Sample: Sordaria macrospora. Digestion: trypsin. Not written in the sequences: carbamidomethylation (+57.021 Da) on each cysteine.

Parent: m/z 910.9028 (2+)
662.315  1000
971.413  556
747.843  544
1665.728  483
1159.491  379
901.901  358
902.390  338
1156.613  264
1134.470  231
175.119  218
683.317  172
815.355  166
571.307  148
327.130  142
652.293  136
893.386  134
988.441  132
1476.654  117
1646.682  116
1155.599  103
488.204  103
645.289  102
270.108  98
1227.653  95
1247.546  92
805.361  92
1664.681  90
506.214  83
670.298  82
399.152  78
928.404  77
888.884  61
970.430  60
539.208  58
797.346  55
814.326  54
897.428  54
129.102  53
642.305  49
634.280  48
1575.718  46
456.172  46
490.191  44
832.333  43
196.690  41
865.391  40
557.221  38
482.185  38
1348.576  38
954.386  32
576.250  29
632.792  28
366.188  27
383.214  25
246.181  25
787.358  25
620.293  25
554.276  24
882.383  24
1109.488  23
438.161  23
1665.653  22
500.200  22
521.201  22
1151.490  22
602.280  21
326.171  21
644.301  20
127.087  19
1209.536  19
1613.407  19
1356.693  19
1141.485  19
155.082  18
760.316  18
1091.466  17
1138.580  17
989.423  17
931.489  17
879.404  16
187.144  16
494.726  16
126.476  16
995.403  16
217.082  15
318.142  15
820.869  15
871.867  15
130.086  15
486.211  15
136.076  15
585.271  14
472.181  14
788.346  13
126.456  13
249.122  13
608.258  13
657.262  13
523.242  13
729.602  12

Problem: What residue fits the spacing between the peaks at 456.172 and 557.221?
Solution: Gap 101.049: threonine (T), residue mass 101.048.

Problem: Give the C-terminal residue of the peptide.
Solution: R, arginine.

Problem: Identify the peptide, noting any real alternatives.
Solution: GPGDETLYPNDGNCRR (confidence 99%)

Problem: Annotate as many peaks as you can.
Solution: [(127.087, "a2"), (136.076, "Y immonium"), (155.082, "b2"), (175.119, "y1"), (270.108, "PGD internal"), (327.130, "b4"), (399.152, "PGDE internal"), (438.161, "b5-H2O"), (456.172, "b5"), (486.211, "y8-NH3²⁺"), (488.204, "GNCR internal"), (490.191, "YPND internal"), (494.726, "y8²⁺"), (500.200, "PGDET internal"), (539.208, "b6-H2O"), (557.221, "b6"), (576.250, "y9²⁺"), (632.792, "y10²⁺"), (642.305, "a7"), (645.289, "y5-NH3"), (652.293, "b7-H2O"), (662.315, "y5"), (670.298, "b7"), (683.317, "y11²⁺"), (747.843, "y12²⁺"), (760.316, "y6-NH3"), (805.361, "y13²⁺"), (815.355, "b8-H2O"), (882.383, "y15²⁺"), (901.901, "prec-H2O²⁺"), (902.390, "prec-NH3²⁺"), (970.430, "y8-H2O"), (971.413, "y8-NH3"), (988.441, "y8"), (1134.470, "y9-NH3"), (1141.485, "b11-H2O"), (1151.490, "y9"), (1159.491, "b11"), (1247.546, "y10-NH3"), (1476.654, "y12-H2O"), (1646.682, "b15")]

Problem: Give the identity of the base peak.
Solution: The peak at m/z 662.315 comes from y5, that is, the last 5 residues (GNCRR), charge 1+.

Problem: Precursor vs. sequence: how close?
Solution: The error is +0.2 ppm, given a calculated m/z of 910.9027.

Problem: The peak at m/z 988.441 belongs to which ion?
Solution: m/z 988.441 = y8; the last 8 residues (PNDGNCRR), charge 1+.

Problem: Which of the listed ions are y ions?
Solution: y1, y5, y8, y9, y10, y11, y12, y13 and y15.